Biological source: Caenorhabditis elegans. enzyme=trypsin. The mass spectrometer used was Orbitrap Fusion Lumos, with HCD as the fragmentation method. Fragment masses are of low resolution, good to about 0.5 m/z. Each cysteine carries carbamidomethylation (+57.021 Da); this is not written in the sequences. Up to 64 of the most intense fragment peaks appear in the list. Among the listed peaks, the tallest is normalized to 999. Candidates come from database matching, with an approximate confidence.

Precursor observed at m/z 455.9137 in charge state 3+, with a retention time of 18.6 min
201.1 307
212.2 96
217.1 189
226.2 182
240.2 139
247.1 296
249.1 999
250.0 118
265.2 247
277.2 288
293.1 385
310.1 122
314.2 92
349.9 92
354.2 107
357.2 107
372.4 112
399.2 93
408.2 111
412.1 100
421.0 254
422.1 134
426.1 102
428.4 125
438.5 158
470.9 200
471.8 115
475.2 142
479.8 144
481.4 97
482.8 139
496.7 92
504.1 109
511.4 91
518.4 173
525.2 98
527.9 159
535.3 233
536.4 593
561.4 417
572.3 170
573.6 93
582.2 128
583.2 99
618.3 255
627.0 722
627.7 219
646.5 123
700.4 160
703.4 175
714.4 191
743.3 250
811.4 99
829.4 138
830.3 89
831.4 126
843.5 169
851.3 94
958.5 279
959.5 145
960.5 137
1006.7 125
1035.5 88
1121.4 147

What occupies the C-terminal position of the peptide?
Leucine or isoleucine, L/I.

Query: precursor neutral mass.
With 1.00728 as the proton mass, (m/z − 1.00728) × 3 = 1364.719 Da.

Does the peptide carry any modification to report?
No, nothing to report.

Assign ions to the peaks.
- y_2 +DL, 247.1
- y_5 +TVA, 518.4
- y_6 +K, 646.5
- y_7 +G, 703.4
- y_11(2+), 627.0
- b_2 +LY, 277.2
- b_4 +EE, 535.3
- b_8(2+), 475.2
- y_10-H2O(2+), 536.4
- a_2, 249.1

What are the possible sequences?
- LYEEKGKTVADL [99%]

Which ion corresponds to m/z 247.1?
It is y_2 at m/z 247.1: the last 2 residues (DL), charge 1+.

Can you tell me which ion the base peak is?
Identity of m/z 249.1: a_2 - the first 2 residues (LY), charge 1+, minus CO.

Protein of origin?
Mitochondrial cytochrome c oxidase subunit VIc/VIIs domain-containing protein (cox-6c, O76367), residues 79 to 90.